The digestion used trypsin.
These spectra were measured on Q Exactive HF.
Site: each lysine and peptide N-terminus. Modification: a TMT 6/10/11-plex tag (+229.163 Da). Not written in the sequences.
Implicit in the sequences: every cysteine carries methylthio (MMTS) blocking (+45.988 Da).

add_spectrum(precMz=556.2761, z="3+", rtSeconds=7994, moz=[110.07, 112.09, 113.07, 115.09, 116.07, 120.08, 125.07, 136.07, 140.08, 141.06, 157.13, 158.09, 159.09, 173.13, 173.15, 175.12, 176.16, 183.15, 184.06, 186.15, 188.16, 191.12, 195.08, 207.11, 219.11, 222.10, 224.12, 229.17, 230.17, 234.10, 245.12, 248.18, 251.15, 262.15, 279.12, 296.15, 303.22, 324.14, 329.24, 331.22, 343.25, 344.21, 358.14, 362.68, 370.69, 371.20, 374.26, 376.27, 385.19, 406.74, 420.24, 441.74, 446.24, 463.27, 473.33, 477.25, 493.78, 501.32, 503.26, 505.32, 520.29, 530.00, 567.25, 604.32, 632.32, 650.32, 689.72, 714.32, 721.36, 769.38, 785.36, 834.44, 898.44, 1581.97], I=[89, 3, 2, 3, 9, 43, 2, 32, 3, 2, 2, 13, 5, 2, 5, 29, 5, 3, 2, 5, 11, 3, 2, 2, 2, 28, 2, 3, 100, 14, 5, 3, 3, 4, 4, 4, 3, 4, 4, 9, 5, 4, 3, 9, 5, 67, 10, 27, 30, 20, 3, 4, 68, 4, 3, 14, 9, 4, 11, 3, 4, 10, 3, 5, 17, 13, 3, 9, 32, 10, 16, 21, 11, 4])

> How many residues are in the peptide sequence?
A total of 12 residues.

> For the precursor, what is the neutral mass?
The calculation (m/z − 1.00728) × 3 returns 1665.806 Da.

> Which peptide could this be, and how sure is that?
TDWHLAFTGM(ox)SR
Probability correct: 0.99

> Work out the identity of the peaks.
110.07 = immonium H | 112.09 = immonium R-NH3 | 120.08 = immonium F | 158.09 = y1-NH3+ | 159.09 = immonium W | 175.12 = y1+ | 191.12 = internal AF-CO | 219.11 = internal AF | 230.17 = intact tag | 245.12 = y2-NH3+ | 251.15 = internal HL | 262.15 = y2+ | 296.15 = internal WH-CO | 303.22 = a1+ | 324.14 = internal WH | 331.22 = b1+ | 385.19 = b4++ | 441.74 = b5++ | 446.24 = b2+ | 477.25 = b6++ | 503.26 = y5-CH4SO+ | 567.25 = y5+ | 604.32 = a3+ | 632.32 = b3+ | 650.32 = y6-CH4SO+ | 714.32 = y6+ | 721.36 = y7-CH4SO+ | 769.38 = b4+ | 785.36 = y7+ | 834.44 = y8-CH4SO+ | 898.44 = y8+

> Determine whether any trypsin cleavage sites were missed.
No, none.